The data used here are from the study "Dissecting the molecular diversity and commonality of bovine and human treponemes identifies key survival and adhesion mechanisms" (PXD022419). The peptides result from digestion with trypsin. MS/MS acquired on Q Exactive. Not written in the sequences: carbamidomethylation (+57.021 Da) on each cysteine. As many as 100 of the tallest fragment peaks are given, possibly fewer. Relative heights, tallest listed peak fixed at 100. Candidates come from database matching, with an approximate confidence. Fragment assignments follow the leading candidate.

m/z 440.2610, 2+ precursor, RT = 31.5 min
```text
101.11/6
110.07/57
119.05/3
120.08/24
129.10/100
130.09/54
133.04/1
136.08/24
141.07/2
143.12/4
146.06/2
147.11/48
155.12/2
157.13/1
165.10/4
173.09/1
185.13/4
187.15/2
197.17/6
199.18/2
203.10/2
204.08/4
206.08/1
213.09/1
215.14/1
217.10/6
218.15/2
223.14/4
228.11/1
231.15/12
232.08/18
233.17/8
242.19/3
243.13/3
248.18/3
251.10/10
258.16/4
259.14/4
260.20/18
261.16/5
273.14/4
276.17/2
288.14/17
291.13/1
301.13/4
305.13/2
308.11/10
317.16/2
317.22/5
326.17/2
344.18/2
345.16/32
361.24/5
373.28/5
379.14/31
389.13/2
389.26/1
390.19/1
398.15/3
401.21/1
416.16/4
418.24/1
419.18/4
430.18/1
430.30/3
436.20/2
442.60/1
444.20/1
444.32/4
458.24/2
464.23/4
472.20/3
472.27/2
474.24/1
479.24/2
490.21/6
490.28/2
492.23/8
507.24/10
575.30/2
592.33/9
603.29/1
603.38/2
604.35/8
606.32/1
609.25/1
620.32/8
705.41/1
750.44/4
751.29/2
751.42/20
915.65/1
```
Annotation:
y1	147.11
y2	260.20
y3	373.28
y4	444.32
y5	604.35
y6	751.42
b2	276.17
b3	436.20
b4	507.24
b5	620.32
y1-H2O	129.10
y1-NH3	130.09
y2-H2O	242.19
b2-H2O	258.16
b2-NH3	259.14
b3-NH3	419.18
b4-NH3	490.21
b5-NH3	603.29
a1	101.11
a2	248.18
a4	479.24
a5	592.33
int. CAL	345.16
int. FCA	379.14
int. CALL	458.24
int. FCAL	492.23
Imm-F	120.08
Imm-C(cam)	133.04
Sequence: KFCALLK
How sure: 99%
Chemical formula: C41H70N10O9S | Theoretical neutral mass: 878.5048 Da | Error: +3.0 ppm | Matched intensity: 59% | Bonds covered: 6 of 6 | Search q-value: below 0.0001 | From protein: Threonine--tRNA ligase (thrS, A0A0B7GZ01) | Observed mass: 878.507 Da | Order not fixed by the main ion series: none
Apparently also in the isolation window: KFLETLK (2+, m/z 439.77): y3 361.24, b3 389.26, y4 490.28, y6 750.44